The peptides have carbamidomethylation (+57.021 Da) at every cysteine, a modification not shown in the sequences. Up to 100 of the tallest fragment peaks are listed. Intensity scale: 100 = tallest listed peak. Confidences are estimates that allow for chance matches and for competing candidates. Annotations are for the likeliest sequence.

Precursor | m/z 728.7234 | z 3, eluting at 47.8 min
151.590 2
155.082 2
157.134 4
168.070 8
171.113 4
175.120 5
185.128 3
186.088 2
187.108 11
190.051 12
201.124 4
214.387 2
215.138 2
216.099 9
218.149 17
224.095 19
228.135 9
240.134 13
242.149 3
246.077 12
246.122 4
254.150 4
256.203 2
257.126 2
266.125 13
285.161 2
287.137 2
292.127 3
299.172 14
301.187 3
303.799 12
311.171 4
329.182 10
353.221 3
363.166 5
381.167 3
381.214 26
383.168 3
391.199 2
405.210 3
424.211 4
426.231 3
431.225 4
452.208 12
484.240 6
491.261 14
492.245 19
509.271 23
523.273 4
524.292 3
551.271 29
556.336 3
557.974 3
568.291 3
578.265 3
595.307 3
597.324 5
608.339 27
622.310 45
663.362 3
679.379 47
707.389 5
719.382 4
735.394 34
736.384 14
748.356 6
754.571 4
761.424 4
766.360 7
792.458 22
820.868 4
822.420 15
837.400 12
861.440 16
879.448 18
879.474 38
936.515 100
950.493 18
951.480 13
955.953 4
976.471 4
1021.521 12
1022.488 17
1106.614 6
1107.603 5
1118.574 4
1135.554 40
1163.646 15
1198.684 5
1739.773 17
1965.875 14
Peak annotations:
y(2): 218.149
y(3): 381.214
y(4): 509.271
y(5): 608.339
y(6): 679.379
y(7): 792.458
y(9): 936.515
y(11): 1106.614
y(12): 1163.646
b(3): 266.125
b(4): 452.208
b(5): 551.271
b(6): 622.310
b(7): 735.394
b(8): 822.420
b(9): 879.448
b(10): 950.493
b(11): 1021.521
b(13): 1135.554
b(13)^2+: 568.291
y(2)-NH3: 201.124
y(4)-H2O: 491.261
y(4)-NH3: 492.245
b(9)-H2O: 861.440
b(9)-H2O^2+: 431.225
a(4): 424.211
internal AI-CO: 157.134
internal VA: 171.113
internal AI: 185.128
internal AGG: 186.088
internal SGA: 216.099
internal VQ: 228.135
internal GAAG: 257.126
internal SGAA: 287.137
internal QY: 292.127
internal AVQ: 299.172
internal AISG: 329.182
internal QYA: 363.166
internal GHW: 381.167
internal VQY: 391.199
Top candidate: AGHWVAISGAAGGLGSLAVQYAK
Match probability: 99%
Modified residues: none; Matched intensity: 65%; Bonds covered: 18 of 22; Protein: Alcohol dehydrogenase 1 (ADH1, P00330); Observed mass: 2183.148 Da

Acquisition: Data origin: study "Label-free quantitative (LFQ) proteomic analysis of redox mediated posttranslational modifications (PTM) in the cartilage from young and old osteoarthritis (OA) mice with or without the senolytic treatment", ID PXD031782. Taxonomy: Mus musculus. Digestion was done with trypsin. What were the spectra measured on? Q Exactive HF.